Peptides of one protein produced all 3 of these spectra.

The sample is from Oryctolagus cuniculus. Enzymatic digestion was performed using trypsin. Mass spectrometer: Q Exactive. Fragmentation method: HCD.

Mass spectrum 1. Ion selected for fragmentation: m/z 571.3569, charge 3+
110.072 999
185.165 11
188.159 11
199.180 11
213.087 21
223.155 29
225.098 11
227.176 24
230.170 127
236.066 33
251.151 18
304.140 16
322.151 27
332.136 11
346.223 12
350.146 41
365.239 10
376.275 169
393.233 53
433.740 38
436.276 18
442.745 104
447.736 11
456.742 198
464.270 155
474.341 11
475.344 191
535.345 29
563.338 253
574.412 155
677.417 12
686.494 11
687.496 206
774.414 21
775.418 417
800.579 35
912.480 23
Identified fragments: immonium H (110.072), b5 (775.418), b3 (563.338), y4 (687.496), b6 2+ (456.742), y2 (475.344), y1 (376.275), b2 (464.270), y3 (574.412), whole tag (230.170), b1 (393.233), internal PDH (350.146), y5 (800.579), internal HI-CO (223.155), a3 (535.345), internal IL (227.176), b6 (912.480), internal PD (213.087), internal HI (251.151), a2 (436.276), b6-H2O 2+ (447.736), internal IL-CO (199.180), a1 (365.239)
Proposed peptide: [+229.1629]-YAVPDHILVVK[+229.1629]
Match confidence: 99%

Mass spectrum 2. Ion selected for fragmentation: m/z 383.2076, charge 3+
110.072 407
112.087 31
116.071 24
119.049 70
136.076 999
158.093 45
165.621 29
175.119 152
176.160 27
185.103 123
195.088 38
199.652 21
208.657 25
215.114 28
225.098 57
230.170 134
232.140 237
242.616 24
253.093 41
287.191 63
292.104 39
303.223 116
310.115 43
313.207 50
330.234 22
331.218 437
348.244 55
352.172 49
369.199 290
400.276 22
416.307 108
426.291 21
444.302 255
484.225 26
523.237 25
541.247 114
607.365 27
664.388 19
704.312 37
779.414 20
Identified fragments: immonium Y (136.076), b1 (331.218), immonium H (110.072), y3 (369.199), b2 (444.302), y2 (232.140), y1 (175.119), whole tag (230.170), y3 2+ (185.103), a1 (303.223), y5 (541.247), a2 (416.307), internal DH-CO (225.098), y3-NH3 (352.172), y1-NH3 (158.093), internal GDH (310.115), internal DH (253.093), internal HG (195.088), y6 (704.312), immonium R-NH3 (112.087), y2-NH3 (215.114), b3 (607.365), y4 (484.225), y5-H2O (523.237), y4 2+ (242.616), b2-H2O (426.291), b5 (779.414), b4 (664.388)
Proposed peptide: [+229.1629]-TIYGDHGR
Match confidence: 99%

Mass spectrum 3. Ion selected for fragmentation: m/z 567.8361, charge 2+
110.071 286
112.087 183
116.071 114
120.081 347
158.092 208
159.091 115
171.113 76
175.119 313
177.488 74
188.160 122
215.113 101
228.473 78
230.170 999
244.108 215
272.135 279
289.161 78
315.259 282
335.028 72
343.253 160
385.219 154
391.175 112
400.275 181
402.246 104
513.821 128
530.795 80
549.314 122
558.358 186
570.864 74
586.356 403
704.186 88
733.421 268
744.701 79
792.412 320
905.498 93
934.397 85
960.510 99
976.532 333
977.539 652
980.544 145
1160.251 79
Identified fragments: whole tag (230.170), b3 (586.356), immonium F (120.081), y7 (792.412), y1 (175.119), a1 (315.259), y3-NH3 (272.135), b4 (733.421), internal GW (244.108), y1-NH3 (158.092), a3 (558.358), immonium R-NH3 (112.087), b2 (400.275), b1 (343.253), y4-NH3 (385.219), y5 (549.314), immonium W (159.091), internal GWF (391.175), y4 (402.246), y2-NH3 (215.113), y3 (289.161), internal LG (171.113)
Proposed peptide: [+229.1629]-IGWFLGGR
Match confidence: 99%

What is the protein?
Propionate--CoA ligase (ACSS1, G1T4S6).

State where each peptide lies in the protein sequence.
IGWFLGGR (101-108), TIYGDHGR (451-458), YAVPDHILVVK (565-575).

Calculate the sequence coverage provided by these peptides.
Of the 631 residues in the protein, the peptides cover 27, or 4%.